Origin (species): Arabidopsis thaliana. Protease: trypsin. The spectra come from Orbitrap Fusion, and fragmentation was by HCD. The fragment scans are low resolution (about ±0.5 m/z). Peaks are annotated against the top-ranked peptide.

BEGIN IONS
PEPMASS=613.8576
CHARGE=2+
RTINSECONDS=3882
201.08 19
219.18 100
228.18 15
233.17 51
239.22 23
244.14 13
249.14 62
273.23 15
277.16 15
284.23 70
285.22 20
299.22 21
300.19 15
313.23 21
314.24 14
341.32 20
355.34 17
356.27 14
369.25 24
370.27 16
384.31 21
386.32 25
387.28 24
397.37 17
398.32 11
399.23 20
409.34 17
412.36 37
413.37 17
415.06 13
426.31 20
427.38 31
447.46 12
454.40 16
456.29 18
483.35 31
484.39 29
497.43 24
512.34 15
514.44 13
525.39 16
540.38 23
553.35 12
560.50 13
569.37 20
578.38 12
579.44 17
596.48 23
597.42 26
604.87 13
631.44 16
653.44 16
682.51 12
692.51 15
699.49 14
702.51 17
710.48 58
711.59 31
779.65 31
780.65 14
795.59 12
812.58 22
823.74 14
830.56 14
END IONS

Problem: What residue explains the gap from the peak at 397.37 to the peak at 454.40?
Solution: Gap of 57.03 observed, consistent with residue mass 57.02 for glycine (G).

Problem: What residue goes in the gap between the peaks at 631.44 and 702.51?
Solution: That is a gap of 71.07, so it matches alanine (A) (residue mass 71.04).

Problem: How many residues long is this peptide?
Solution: 14 residues.

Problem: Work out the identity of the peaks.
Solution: 219.18 y2; 284.23 b3; 710.48 b9; 711.59 b9 isotope; 497.43 a6; 369.25 a4; 596.48 b7; 426.31 a5; 397.37 b4; 702.51 y8; 653.44 b8; 631.44 y7; 525.39 b6; 454.40 b5; 692.51 b9-H2O; 830.56 y10; 604.87 p-H2O^2; 578.38 b7-H2O

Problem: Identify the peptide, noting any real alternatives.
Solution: VAILGAAGGIGQSL (prob. 99%)

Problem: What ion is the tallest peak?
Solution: m/z 219.18 = y2; the last 2 residues (SL), charge 1+.

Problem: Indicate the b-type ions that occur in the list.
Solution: b3, b4, b5, b6, b7, b8 and b9.

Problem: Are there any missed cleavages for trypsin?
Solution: Zero.

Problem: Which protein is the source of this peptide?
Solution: Malate dehydrogenase 2, peroxisomal (PMDH2, Q9ZP05), residues 45 to 58; number of other genes with the same peptide: 1.